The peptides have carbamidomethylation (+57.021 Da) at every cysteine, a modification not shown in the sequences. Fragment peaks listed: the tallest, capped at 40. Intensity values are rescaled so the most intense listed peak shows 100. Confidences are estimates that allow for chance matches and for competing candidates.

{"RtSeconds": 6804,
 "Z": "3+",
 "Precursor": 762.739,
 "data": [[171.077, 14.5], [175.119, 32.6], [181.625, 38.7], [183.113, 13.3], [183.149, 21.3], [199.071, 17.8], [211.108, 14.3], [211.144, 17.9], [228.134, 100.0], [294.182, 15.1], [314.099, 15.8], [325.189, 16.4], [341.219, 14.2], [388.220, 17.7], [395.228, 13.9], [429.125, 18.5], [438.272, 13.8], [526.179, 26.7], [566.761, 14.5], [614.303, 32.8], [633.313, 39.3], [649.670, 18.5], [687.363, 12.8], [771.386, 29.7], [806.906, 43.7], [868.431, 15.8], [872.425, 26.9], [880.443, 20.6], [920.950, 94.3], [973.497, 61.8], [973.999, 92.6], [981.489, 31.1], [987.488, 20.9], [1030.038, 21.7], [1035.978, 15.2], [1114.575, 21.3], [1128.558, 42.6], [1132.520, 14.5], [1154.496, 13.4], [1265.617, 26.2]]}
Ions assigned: {"y4": 388.220, "y10": 1154.496, "y16^2": 868.431, "y18^2 +PI": 973.497, "y19^2 +L": 1030.038, "b2 +LN": 228.134, "b3 +L": 341.219, "b4 +P": 438.272, "b2-NH3": 211.108, "internal NLP": 325.189, "y18^2 isotope": 973.999}
What it could be: {"LNLPINIIGLAPLCENMPSGK and a sodium ion in place of a proton (+21.982 Da), position not fixed by the fragments": "about even, 40%", "another sequence or form": "about even, 60%"}

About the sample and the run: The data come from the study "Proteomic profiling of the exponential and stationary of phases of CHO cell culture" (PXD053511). The sample originates from Cricetulus griseus. The enzyme used for digestion was trypsin. How were the spectra acquired? On Orbitrap Eclipse, using HCD.